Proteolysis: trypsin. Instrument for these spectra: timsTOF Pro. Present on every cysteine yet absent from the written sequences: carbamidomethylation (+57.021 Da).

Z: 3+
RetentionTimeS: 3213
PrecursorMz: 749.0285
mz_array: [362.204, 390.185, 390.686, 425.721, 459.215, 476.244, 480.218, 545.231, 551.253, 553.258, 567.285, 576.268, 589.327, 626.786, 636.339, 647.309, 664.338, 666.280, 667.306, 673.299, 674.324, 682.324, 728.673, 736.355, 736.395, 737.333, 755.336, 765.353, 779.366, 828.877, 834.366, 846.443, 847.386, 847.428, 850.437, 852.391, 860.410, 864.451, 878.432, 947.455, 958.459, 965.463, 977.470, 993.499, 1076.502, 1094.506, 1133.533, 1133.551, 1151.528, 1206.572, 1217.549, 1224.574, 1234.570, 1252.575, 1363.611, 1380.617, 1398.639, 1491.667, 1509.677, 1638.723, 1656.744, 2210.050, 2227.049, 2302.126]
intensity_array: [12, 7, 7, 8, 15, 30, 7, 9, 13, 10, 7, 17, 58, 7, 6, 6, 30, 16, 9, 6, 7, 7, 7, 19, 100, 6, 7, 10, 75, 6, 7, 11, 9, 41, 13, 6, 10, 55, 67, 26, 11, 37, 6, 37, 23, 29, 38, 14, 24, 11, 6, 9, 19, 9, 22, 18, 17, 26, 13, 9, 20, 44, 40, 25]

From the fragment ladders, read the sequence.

Precursor: m/z 749.0285; charge: 3+; neutral mass: 2244.064 Da.

The y ladder begins at 19.018 (water plus a proton) and is read from the C-terminus:
y 362.204: +343.186 = a gap that this step does not resolve
y 476.244: +114.040 = N
y 589.327: +113.083 = L/I
y 736.395: +147.068 = F
y 864.451: +128.056 = Q
y 993.499: +129.048 = E
From the last y ion up to MH+: 1251.57 = a gap that this step does not resolve

We read the b series from the N-terminus, starting from a proton (1.007):
b 551.253: +550.246 = a gap that this step does not resolve
b 664.338: +113.085 = L/I
b 779.366: +115.028 = D
b 878.432: +99.066 = V
b 965.463: +87.031 = S
b 1094.506: +129.043 = E
b 1151.528: +57.022 = G
b 1252.575: +101.047 = T
b 1509.677: +257.102 = possibly A + W, or C(+57.02) + P, or E + Q
b 1656.744: +147.067 = F

These steps get as far as <550.246>LDVSEGTEQFLN<343.186>, leaving the gaps open. Leu and Ile weigh the same, so both are written L.

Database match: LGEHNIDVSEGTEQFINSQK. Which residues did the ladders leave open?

550.246 Da is LGEHN, whose residues add up to 550.250.
343.186 Da is SQK, whose residues add up to 343.186.
Calculated mass 2244.066 Da; observed 2244.064 Da.

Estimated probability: 99%
Ion assignments:
  362.204 y3
  390.185 b7^2
  390.686 b7^2 isotope
  459.215 y4-17
  476.244 y4
  480.218 int HNID
  551.253 b5
  567.285 y10-18^2
  576.268 b11^2
  589.327 y5
  626.786 b12^2
  636.339 a6
  647.309 b6-17
  664.338 b6
  736.395 y6
  755.336 b14^2
  779.366 b7
  828.877 b15^2
  846.443 y7-18
  847.428 y7-17
  850.437 a8
  864.451 y7
  878.432 b8
  947.455 b9-18
  965.463 b9
  993.499 y8
  1076.502 b10-18
  1094.506 b10
  1133.551 y10-18
  1151.528 b11
  1224.574 a12
  1234.570 b12-18
  1252.575 b12
  1363.611 b13-18
  1491.667 b14-18
  1509.677 b14
  1638.723 b15-18
  1656.744 b15